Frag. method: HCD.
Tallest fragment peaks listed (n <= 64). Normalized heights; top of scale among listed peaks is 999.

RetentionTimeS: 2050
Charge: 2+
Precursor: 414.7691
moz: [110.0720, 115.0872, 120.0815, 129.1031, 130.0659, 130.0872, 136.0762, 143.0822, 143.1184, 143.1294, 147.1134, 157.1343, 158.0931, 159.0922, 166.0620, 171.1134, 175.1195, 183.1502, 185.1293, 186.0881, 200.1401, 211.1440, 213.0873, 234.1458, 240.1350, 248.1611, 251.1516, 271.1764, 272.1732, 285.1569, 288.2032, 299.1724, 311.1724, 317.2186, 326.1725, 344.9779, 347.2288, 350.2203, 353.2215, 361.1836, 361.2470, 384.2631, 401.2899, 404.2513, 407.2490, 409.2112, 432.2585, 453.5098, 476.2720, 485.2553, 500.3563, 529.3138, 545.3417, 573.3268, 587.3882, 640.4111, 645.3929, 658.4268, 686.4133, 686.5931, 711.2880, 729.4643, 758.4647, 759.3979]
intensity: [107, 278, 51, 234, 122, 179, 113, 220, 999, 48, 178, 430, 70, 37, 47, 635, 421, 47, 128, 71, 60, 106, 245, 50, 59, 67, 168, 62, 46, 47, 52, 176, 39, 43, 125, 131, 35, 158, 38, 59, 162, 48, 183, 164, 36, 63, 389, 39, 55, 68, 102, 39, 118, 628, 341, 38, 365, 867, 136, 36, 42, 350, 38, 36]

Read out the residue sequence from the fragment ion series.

The precursor's neutral mass is 827.524 Da, given m/z 414.7691 and charge 2+.

y fragments, read from the C-terminus, starting with one water and one proton (19.018):
y1 175.1195: +156.1017 = R
y2 288.2032: +113.0837 = L/I
y3 401.2899: +113.0867 = L/I
y4 500.3563: +99.0664 = V
y5 587.3882: +87.0319 = S
y6 658.4268: +71.0386 = A
y7 729.4643: +71.0375 = A
From the last y ion up to MH+: 99.07 = V

Peptide match VAASVILR; calc. mass 827.523 Da. These steps cannot tell L from I.

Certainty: very strong
Labelled peaks: 143.1184 (a2), 158.0931 (y1-NH3), 171.1134 (b2), 175.1195 (y1), 271.1764 (y2-NH3), 288.2032 (y2), 311.1724 (b4-H2O), 384.2631 (y3-NH3), 401.2899 (y3), 500.3563 (y4), 587.3882 (y5), 640.4111 (y6-H2O), 658.4268 (y6), 729.4643 (y7)